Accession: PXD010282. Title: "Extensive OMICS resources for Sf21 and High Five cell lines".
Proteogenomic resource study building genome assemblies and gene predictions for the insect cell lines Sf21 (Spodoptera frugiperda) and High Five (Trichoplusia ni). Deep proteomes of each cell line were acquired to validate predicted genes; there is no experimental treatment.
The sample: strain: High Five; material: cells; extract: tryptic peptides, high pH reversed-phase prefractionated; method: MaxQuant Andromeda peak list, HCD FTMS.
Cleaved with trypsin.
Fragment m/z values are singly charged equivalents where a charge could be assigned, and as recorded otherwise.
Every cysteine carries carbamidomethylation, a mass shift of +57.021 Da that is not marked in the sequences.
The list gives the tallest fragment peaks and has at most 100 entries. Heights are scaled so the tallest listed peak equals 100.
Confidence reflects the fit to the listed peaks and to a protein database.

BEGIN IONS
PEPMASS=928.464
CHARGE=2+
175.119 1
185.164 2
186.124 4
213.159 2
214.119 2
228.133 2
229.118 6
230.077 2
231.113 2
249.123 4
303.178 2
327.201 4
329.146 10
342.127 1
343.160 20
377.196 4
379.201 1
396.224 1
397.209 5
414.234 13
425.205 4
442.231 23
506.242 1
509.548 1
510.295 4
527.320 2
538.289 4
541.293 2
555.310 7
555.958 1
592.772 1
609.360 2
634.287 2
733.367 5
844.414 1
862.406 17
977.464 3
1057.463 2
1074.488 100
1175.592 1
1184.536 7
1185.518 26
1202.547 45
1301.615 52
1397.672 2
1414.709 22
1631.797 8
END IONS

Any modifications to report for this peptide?
No, there is none to report.

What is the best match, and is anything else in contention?
LDNVLVQPDEVQEAMR
Reliability: 0.99
Close rivals: n/a

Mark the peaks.
175.119 -> y1, 185.164 -> internal VL-CO, 186.124 -> internal NV-CO, 213.159 -> internal VL, 214.119 -> internal NV, 228.133 -> internal VQ, 229.118 -> b2, 230.077 -> internal DN, 327.201 -> internal NVL, 329.146 -> internal DNV, 342.127 -> internal PDE, 343.160 -> b3, 377.196 -> y3, 414.234 -> a4, 425.205 -> b4-NH3, 442.231 -> b4, 506.242 -> y4, 527.320 -> a5, 538.289 -> b5-NH3, 555.310 -> b5, 592.772 -> y10-H2O++, 733.367 -> y6, 862.406 -> y7, 1057.463 -> y9-NH3, 1074.488 -> y9, 1184.536 -> y10-H2O, 1185.518 -> y10-NH3, 1202.547 -> y10, 1301.615 -> y11, 1397.672 -> y12-NH3, 1414.709 -> y12

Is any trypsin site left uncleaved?
None were missed.

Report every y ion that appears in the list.
y1, y3, y4, y6, y7, y9, y10, y11 and y12.

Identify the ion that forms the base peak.
mz=1074.488; ion=y9; description=the last 9 residues (PDEVQEAMR), charge 1+